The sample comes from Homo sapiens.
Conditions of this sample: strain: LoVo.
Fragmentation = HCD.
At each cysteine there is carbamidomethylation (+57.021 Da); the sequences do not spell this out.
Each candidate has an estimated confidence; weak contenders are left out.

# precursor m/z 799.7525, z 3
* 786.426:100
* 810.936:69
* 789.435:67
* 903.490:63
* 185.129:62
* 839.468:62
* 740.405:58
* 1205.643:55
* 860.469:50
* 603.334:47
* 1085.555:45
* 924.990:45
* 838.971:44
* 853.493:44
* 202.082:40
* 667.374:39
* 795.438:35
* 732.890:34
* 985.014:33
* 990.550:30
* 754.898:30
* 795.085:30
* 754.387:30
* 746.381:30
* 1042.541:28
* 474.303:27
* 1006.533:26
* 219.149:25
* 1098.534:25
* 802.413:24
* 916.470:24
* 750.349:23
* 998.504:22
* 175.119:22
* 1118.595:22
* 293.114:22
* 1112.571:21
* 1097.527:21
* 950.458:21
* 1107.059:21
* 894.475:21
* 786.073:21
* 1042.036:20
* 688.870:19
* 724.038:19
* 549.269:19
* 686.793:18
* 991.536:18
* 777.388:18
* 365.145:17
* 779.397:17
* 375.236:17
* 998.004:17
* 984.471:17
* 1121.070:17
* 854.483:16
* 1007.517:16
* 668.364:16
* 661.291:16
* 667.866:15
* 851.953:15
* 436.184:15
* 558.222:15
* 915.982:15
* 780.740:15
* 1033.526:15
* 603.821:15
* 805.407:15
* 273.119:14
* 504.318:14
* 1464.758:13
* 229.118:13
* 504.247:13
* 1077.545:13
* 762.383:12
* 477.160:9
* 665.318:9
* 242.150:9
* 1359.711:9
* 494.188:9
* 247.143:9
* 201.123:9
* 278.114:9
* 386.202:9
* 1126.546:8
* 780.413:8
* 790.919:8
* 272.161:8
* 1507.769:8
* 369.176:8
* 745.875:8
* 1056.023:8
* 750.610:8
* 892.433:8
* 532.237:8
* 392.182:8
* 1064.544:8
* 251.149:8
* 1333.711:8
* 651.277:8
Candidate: LASNYEVIMK[Carbamyl]SQHLHEVLSR
ID confidence: near certain
Molecular formula: C104H169N31O32S | Calculated monoisotopic mass: 2396.2271 Da | Taxon: Homo sapiens | Measured neutral mass: 2396.236 Da
Ions assigned:
ion	m/z
y1	175.119
b2	185.129
b3	272.161
internal ASN	273.119
internal SNY	365.145
b4-17	369.176
y3	375.236
b4	386.202
internal YEV	392.182
internal ASNY	436.184
y4	474.303
internal SNYE	494.188
b5-17	532.237
b5	549.269
b6-17	661.291
y11^2+	688.870
y6	740.405
y12-17^2+	745.875
y12^2+	754.387
b7	777.388
y13-17^2+	802.413
y13^2+	810.936
y14-17^2+	851.953
y7	853.493
y14^2+	860.469
y15-18^2+	915.982
y15-17^2+	916.470
y15^2+	924.990
y8	990.550
y16-17^2+	998.004
y16-17^2+ iso1	998.504
y16^2+	1006.533
y18-17^2+	1098.534
y18^2+	1107.059
y9	1118.595
y10	1205.643
y11-17	1359.711
y12	1507.769